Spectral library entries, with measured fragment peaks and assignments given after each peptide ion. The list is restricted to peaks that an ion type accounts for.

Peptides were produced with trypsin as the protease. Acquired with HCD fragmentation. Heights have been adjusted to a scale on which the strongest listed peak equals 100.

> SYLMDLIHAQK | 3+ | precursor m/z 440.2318
110.072,13 = H immonium
129.103,8 = y1-H2O
130.087,6 = y1-NH3
136.076,31 = Y immonium
147.113,8 = y1
201.125,3 = internal DL-CO
209.105,4 = internal HA
217.138,22 = internal LM-CO
223.109,100 = a2
229.121,3 = internal DL
245.133,3 = internal LM
247.077,4 = internal MD
251.104,12 = b2
251.153,4 = internal IH
258.145,3 = y2-NH3
275.173,3 = y2
337.164,2 = internal HAQ
346.210,8 = y3
360.160,12 = internal LMD
479.264,6 = internal DLIH
483.272,18 = y4
596.358,6 = y5
709.441,6 = y6
824.465,20 = y7
955.517,8 = y8
How sure: 99%

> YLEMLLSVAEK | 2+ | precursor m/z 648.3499
129.103,83 = y1-H2O
130.087,20 = y1-NH3
136.076,100 = Y immonium
147.114,34 = y1
249.161,32 = a2
258.146,11 = y2-H2O
277.157,10 = b2
533.300,9 = y5
646.383,13 = y6
759.472,10 = y7
1019.548,10 = y9
How sure: 99%

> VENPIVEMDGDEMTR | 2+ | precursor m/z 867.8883
175.120,11 = y1
183.150,46 = internal PI-CO
184.109,4 = internal NP-CO
185.166,3 = internal IV-CO
201.124,27 = a2
211.145,36 = internal PI
212.104,8 = internal NP
213.161,3 = internal IV
226.084,6 = internal EN-H2O
229.119,52 = b2
244.094,12 = internal EN
276.168,4 = y2
310.214,15 = internal PIV
325.189,24 = internal NPI
343.162,28 = b3
407.212,8 = y3
423.188,5 = b4-NH3
424.255,5 = internal NPIV
439.257,9 = internal PIVE
454.232,4 = internal ENPI
525.305,9 = a5
536.255,32 = y4
553.301,12 = b5
635.340,3 = b6-NH3
651.277,5 = y5
652.372,3 = b6
685.329,3 = internal PIVEMD
696.813,13 = y12++
708.301,52 = y6
823.328,31 = y7
954.369,49 = y8
1065.403,13 = y9-H2O
1083.411,92 = y9
1164.469,3 = y10-H2O
1182.480,100 = y10
1295.572,17 = y11
1392.621,54 = y12
1506.663,8 = y13
How sure: 99%